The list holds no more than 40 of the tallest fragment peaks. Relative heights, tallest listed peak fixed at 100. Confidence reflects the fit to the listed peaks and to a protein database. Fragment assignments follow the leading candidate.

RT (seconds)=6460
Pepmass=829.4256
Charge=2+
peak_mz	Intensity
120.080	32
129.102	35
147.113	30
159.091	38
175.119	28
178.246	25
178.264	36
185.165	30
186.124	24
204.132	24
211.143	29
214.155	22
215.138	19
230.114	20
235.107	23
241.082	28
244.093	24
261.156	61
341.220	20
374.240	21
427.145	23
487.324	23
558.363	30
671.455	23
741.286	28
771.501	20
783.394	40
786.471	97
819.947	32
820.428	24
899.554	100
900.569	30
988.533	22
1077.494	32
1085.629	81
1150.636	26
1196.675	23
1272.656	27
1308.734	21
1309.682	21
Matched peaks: 147.11 (y1 +K), 204.13 (y2 +G), 261.16 (y3 +G), 374.24 (y4 +L), 487.32 (y5 +L), 558.36 (y6 +A), 671.46 (y7 +L), 786.47 (y8 +D), 899.55 (y9 +L), 1085.63 (y10 +W), 129.10 (y1-H2O), 186.12 (y2-H2O), 1196.68 (y11-NH3), 241.08 (b2-H2O), 427.15 (b4-H2O), 741.29 (b6-H2O), 820.43 (precursor-H2O++), 244.09 (int DQ), 341.22 (int LLGG), 159.09 (imm. W)
Peptide: EEADQWLDLALLGGK
Est. probability: 0.99
PTMs: none
Chemical formula: C74H116N18O25
Precursor mass error: +0.4 ppm
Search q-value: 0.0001

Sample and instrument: Yeast (Saccharomyces cerevisiae) strains expressing HA-tagged Tom40 or a Tom40-18 variant were compared with a pdr5-deletion strain carrying the empty p426-ADH vector, four replicates each. The design likely probes proteins associated with the mitochondrial outer membrane translocase Tom40. The protease here was trypsin. Fragmentation was done with HCD.